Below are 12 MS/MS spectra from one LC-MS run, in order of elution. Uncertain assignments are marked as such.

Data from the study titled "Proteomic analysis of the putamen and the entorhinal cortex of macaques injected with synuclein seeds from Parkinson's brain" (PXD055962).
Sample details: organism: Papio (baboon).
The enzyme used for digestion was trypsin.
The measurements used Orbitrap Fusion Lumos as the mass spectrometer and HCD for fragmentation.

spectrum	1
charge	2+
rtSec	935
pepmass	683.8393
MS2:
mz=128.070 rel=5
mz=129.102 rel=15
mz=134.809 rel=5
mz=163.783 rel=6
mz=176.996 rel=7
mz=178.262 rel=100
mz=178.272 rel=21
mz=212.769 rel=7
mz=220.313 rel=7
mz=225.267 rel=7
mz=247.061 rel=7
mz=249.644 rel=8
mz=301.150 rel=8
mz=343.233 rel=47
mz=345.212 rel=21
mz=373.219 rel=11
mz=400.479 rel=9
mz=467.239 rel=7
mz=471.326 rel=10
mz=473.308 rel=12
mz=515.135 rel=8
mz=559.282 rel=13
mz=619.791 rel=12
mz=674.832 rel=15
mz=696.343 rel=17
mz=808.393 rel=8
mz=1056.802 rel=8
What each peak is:
b3: 301.15
y3: 373.22
y5: 559.28
y11^2: 619.79
parent-H2O^2: 674.83
y6: 696.34
b7: 808.39
Best hit: KGDQELHGEPTR
Reliability: high, 90%
Monoisotopic mass: 1365.6637 Da | Observed mass: 1365.664 Da

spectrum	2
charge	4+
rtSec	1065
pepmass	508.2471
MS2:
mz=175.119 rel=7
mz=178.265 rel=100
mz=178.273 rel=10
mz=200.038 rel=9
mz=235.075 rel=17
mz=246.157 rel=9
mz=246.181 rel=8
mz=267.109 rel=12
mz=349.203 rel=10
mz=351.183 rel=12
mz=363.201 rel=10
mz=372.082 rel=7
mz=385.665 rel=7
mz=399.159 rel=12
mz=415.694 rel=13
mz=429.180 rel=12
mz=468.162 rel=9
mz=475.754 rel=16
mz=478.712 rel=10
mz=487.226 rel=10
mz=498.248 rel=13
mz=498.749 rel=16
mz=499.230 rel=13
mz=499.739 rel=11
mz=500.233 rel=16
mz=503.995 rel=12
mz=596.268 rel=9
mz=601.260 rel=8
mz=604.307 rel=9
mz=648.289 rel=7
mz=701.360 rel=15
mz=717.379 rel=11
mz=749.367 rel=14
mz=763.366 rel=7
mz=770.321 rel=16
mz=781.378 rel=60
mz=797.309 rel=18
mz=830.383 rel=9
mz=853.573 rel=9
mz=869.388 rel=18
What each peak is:
y1: 175.12
y2: 246.16
y7^2: 351.18
parent-NH3^4: 504.00
b13^2: 601.26
y6: 604.31
y7: 701.36
y16^2: 781.38
Best hit: KADGPPGPHDGGDKPSAAEAR
Reliability: high, 90%
Monoisotopic mass: 2028.9613 Da | Observed mass: 2028.959 Da

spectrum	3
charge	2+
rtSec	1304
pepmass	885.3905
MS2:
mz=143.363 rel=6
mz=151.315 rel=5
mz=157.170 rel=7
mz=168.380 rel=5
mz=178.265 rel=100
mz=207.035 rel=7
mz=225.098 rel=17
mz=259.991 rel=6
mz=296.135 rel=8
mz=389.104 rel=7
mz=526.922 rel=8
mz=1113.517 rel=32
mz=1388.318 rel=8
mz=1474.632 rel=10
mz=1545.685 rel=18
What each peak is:
b2: 225.10
b3: 296.14
y9: 1113.52
y13: 1545.69
Best hit: SHATMEPEQTEPEQR
Reliability: low, 60%
Other possibilities: none of these - low, 40%
Observed mass: 1768.766 Da

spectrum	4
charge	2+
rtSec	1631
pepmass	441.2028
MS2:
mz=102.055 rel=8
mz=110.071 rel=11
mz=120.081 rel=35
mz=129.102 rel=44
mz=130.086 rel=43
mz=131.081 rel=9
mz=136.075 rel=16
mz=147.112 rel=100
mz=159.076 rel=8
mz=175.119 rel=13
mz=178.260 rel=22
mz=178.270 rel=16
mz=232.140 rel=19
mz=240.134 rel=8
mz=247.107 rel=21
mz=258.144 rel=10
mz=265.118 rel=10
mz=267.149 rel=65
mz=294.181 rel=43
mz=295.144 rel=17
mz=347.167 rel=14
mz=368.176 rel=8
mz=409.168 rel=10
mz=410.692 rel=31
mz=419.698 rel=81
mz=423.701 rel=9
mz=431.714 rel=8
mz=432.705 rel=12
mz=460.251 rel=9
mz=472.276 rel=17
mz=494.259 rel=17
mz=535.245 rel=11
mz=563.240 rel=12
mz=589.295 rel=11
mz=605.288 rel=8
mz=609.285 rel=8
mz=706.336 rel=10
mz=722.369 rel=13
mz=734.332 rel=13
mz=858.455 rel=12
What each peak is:
a1: 102.06
immonium Y: 136.08
y1: 175.12
y2: 232.14
a2: 265.12
y3: 347.17
y4: 460.25
b4: 535.25
y5: 589.30
Best hit: EYEIDGR
Reliability: high, 90%
Monoisotopic mass: 880.3927 Da | Observed mass: 880.391 Da

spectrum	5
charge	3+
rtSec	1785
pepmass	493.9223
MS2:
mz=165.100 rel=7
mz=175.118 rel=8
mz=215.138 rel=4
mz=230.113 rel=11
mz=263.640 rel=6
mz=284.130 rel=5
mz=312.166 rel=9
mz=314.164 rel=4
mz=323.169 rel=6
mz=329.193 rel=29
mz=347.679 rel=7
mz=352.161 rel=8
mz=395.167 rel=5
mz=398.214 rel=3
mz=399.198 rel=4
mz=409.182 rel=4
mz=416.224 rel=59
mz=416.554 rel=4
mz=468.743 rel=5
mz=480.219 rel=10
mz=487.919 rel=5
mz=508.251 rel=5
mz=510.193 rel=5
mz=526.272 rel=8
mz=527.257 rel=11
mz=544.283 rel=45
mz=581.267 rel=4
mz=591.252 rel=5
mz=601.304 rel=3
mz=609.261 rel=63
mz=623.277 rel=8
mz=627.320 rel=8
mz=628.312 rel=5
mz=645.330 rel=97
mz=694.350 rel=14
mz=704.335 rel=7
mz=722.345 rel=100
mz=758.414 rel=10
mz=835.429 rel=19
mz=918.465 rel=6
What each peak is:
y3^2: 165.10
y1: 175.12
int IT: 215.14
int TQ: 230.11
y5-H2O^2: 263.64
y3-NH3: 312.17
y6-H2O^2: 314.16
y6^2: 323.17
y3: 329.19
b3: 352.16
int HGAE: 395.17
y4-H2O: 398.21
y4-NH3: 399.20
b4: 409.18
y4: 416.22
b9^2: 468.74
b5: 480.22
parent-H2O^3: 487.92
y5-H2O: 526.27
y5-NH3: 527.26
y5: 544.28
a6: 581.27
b6-H2O: 591.25
b6: 609.26
y6-H2O: 627.32
y6: 645.33
a7: 694.35
b7-H2O: 704.34
b7: 722.35
y7: 758.41
b8: 835.43
b9-H2O: 918.47
Best hit: VDHGAEIITQSPGR
Reliability: very high, 99%
Monoisotopic mass: 1478.7478 Da | Observed mass: 1478.745 Da

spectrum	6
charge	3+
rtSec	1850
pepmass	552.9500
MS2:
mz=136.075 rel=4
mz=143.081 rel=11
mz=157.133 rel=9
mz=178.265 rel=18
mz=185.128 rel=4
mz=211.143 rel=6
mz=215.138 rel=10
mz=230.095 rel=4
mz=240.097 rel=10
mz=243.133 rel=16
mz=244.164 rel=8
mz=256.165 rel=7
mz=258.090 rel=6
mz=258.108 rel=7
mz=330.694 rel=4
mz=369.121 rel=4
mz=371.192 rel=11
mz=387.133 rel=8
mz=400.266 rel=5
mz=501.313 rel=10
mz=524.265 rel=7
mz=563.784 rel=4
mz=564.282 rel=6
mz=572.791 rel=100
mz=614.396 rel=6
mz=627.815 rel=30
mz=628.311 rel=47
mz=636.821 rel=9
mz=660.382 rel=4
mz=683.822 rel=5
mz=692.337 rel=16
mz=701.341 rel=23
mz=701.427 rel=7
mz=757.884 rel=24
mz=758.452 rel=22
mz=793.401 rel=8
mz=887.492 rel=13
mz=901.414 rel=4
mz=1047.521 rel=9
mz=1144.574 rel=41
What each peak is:
b2: 143.08
int AL-CO: 157.13
int AL: 185.13
int LT: 215.14
int PC[+57.0215]-CO: 230.10
int EQ-H2O: 240.10
int LE: 243.13
y2: 244.16
b3: 256.17
int PC[+57.0215]: 258.09
int EQ: 258.11
int PC[+57.0215]E-H2O: 369.12
int LEQ: 371.19
int PC[+57.0215]E: 387.13
y3: 400.27
y4: 501.31
y9^2: 524.27
y10-H2O^2: 563.78
y10-NH3^2: 564.28
y10^2: 572.79
y5: 614.40
y11-H2O^2: 627.82
y11-NH3^2: 628.31
y11^2: 636.82
y12-H2O^2: 692.34
y12^2: 701.34
y6: 701.43
y13^2: 757.88
y7: 758.45
y14^2: 793.40
y8: 887.49
y9: 1047.52
y10: 1144.57
Best hit: AALEQPC[+57.0215]EGSLTRPK
Reliability: very high, 99%
Monoisotopic mass: 1655.8301 Da | Observed mass: 1655.828 Da

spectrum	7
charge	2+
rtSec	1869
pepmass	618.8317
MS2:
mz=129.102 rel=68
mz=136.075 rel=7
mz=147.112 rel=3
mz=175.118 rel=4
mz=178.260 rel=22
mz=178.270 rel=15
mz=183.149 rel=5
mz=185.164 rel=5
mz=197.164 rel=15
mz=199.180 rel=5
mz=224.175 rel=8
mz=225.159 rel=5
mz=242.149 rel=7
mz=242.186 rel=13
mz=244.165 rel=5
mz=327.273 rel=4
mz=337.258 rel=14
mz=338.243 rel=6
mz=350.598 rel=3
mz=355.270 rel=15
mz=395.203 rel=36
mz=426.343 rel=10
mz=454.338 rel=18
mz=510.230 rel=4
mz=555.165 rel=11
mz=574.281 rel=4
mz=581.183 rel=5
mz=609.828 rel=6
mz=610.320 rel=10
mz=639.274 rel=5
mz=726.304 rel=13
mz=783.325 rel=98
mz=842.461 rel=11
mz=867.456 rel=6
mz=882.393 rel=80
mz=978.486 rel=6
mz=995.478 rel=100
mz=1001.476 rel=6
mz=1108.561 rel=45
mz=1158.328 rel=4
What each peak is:
immonium Y: 136.08
y1: 175.12
b2-H2O: 224.18
b2-NH3: 225.16
b2: 242.19
a3: 327.27
b3-H2O: 337.26
b3-NH3: 338.24
b3: 355.27
y3: 395.20
a4: 426.34
b4: 454.34
y4: 510.23
parent-H2O^2: 609.83
parent-NH3^2: 610.32
y5: 639.27
y6: 726.30
y7: 783.33
b8: 842.46
y8: 882.39
y9: 995.48
y10: 1108.56
Best hit: KLLVGSEDYGR
Reliability: very high, 99%
Monoisotopic mass: 1235.6510 Da | Observed mass: 1235.649 Da

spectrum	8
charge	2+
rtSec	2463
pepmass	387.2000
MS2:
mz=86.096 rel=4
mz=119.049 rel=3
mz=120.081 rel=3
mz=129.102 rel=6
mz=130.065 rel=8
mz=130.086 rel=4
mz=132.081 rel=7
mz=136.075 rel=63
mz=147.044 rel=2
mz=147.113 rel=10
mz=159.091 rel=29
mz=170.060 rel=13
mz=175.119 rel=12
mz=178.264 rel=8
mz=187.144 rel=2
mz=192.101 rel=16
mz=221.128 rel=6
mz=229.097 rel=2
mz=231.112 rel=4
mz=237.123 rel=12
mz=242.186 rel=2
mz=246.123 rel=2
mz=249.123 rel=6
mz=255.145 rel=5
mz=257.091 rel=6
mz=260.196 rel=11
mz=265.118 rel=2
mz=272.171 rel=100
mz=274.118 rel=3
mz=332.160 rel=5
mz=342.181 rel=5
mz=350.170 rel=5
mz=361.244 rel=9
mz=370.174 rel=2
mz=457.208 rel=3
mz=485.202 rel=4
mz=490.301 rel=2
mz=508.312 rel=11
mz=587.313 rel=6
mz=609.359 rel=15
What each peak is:
y1-H2O: 129.10
y1-NH3: 130.09
y1: 147.11
immonium W: 159.09
a2: 246.12
b2: 274.12
y6: 587.31
Best hit: WSPAQGK
Reliability: high, 85%
Other possibilities: none of these - very low, 15%
Monoisotopic mass: 772.3868 Da | Observed mass: 772.385 Da

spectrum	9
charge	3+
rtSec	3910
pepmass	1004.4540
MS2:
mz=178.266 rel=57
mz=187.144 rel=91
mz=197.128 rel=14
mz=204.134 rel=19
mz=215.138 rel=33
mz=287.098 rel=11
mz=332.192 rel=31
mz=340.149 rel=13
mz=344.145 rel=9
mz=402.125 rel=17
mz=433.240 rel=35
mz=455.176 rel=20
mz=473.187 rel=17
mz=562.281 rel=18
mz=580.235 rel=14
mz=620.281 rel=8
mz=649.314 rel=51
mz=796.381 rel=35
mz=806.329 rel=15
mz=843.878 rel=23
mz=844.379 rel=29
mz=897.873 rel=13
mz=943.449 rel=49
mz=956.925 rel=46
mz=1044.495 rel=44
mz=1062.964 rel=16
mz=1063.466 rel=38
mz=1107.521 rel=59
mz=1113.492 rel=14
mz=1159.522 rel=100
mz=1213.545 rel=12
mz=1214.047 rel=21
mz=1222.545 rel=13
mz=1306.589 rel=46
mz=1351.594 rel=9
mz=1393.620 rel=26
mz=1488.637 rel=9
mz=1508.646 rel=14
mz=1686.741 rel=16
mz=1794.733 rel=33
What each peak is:
a2: 215.14
b3-H2O: 340.15
int LDD: 344.15
b4-H2O: 455.18
b4: 473.19
int PTHED: 580.24
y5: 620.28
y14^2: 843.88
y14^2 isotope: 844.38
y16^2: 956.93
y18^2: 1062.96
y18^2 isotope: 1063.47
y9: 1107.52
y19^2: 1113.49
y21^2: 1213.55
y21^2 isotope: 1214.05
y10: 1222.55
y11: 1351.59
y12: 1488.64
y14: 1686.74
Best hit: ELDDISLTPDPEPTHEDPNYLMANER
Reliability: high, 90%
Monoisotopic mass: 3010.3502 Da | Observed mass: 3010.340 Da

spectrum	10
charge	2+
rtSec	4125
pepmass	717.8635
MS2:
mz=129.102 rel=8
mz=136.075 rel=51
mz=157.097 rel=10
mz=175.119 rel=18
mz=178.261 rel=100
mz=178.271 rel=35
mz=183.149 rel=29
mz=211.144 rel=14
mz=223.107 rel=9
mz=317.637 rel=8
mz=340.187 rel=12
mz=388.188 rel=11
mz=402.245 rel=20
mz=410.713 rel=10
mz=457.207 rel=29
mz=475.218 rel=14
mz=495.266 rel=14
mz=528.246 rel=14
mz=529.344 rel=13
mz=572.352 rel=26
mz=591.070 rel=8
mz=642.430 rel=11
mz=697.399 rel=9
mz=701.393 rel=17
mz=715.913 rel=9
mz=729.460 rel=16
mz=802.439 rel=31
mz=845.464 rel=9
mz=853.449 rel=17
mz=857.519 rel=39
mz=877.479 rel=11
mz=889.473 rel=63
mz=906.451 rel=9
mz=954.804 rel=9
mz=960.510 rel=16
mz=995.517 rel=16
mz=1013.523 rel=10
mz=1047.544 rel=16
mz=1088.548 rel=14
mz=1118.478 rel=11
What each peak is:
immonium Y: 136.08
y1: 175.12
b3: 388.19
y3: 402.25
b4-H2O: 457.21
b4: 475.22
b5-H2O: 528.25
y5: 572.35
y6: 701.39
y7: 802.44
y8: 889.47
y9: 960.51
y10: 1047.54
Best hit: [-17.0265]-QLYSASTEGLLNR
Reliability: very high, 99%
Monoisotopic mass: 1433.7151 Da | Observed mass: 1433.712 Da

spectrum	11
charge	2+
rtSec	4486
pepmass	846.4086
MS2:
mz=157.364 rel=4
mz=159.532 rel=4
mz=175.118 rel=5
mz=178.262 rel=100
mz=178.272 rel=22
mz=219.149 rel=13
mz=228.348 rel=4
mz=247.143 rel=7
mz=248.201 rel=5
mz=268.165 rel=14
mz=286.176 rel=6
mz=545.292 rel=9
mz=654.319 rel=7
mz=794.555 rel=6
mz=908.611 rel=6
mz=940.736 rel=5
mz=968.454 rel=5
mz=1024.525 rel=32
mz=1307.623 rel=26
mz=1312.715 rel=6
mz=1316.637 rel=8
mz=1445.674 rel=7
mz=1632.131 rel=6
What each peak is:
y1: 175.12
a2: 219.15
b2: 247.14
y8: 1024.53
y10: 1316.64
y11: 1445.67
Best hit: VFEYEPTIFYPMR
Reliability: high, 90%
Monoisotopic mass: 1690.8065 Da | Observed mass: 1690.803 Da

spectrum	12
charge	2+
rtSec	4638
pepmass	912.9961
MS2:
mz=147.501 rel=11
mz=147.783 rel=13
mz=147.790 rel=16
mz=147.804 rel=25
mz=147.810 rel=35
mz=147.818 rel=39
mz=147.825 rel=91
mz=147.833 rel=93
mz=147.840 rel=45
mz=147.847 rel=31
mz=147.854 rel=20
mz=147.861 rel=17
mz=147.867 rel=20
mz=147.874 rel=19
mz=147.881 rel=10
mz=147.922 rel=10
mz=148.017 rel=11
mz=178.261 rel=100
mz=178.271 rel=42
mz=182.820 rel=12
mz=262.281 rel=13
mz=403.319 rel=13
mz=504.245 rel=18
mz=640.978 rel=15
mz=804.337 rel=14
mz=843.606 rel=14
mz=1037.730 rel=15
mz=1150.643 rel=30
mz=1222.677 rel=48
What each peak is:
b5: 504.25
y11: 1222.68
Best hit: VSGIM[+15.9949]VPAPIQDLEALR
Reliability: low, 60%
Other possibilities: none of these - low, 40%
Observed mass: 1823.978 Da